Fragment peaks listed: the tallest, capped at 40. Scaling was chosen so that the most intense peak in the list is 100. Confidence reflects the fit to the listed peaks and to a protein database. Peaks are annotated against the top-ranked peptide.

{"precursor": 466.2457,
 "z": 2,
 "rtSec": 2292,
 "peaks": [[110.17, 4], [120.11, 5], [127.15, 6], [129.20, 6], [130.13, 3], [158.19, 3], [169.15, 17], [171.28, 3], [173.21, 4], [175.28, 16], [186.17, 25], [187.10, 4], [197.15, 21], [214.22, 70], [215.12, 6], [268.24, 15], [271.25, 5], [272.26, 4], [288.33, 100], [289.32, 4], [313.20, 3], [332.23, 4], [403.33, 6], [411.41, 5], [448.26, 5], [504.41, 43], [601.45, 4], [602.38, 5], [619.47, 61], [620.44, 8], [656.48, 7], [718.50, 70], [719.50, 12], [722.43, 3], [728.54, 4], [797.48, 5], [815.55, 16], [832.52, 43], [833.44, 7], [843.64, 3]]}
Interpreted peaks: 175.28: y1, 288.33: y2, 403.33: y3, 504.41: y4, 619.47: y5, 718.50: y6, 832.52: y7, 214.22: b2, 313.20: b3, 158.19: y1-NH3, 271.25: y2-NH3, 601.45: y5-H2O, 602.38: y5-NH3, 815.55: y7-NH3, 197.15: b2-NH3, 411.41: b4-NH3, 186.17: a2, 620.44: y5+i, 719.50: y6+i, 833.44: y7+i
What it could be:
1. VNVDTDLR, 99%
Molecular formula: C38H66N12O15
Precursor mass error: -0.2 ppm
Matched intensity: 82%
Backbone bonds with an ion: 7 of 7
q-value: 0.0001
Protein match: Fructose-bisphosphate aldolase (DR_1589, Q9RU07)
Location: 250-257
Neutral mass: 930.477 Da
Order taken from the database: none

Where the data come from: Protease: trypsin. Peptides were fragmented with HCD. Fragment tolerance: 0.5 m/z.